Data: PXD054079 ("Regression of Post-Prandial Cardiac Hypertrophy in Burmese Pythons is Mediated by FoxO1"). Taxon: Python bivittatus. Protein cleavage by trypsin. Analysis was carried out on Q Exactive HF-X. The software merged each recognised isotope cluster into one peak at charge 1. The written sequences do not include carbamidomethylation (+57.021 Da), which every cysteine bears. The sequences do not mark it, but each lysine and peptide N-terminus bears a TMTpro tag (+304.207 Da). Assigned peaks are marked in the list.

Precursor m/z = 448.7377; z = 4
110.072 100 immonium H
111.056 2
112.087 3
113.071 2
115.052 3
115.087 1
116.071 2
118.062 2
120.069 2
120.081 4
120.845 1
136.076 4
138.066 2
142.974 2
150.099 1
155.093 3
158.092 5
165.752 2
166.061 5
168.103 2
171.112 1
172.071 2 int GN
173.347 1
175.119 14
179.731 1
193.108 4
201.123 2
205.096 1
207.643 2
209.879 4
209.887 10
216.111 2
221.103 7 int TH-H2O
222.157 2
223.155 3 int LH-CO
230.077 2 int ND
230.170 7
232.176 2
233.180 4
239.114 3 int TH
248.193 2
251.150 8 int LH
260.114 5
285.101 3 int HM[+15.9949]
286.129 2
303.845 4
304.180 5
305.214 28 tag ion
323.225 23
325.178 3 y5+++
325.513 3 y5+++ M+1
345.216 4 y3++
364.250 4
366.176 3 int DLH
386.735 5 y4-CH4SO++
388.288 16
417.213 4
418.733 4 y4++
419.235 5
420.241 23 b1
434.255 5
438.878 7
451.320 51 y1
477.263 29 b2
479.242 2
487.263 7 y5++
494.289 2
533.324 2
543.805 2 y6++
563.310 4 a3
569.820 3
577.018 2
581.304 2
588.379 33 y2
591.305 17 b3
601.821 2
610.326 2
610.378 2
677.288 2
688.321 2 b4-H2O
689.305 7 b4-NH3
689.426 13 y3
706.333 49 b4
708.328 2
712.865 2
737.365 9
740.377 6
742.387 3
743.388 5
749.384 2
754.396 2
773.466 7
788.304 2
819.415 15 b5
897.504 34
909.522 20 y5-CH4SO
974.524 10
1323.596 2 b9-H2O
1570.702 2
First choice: DGNDLHM[+15.9949]THK (very strong, 99%)
Formula: C63[13C]14H124N18[15N]4O24S
Calculated mass: 1790.9231 Da
Mass error: -0.8 ppm
Backbone bonds with an ion: 9 of 9
Neutral mass: 1790.922 Da
Order not fixed by the main ion series: none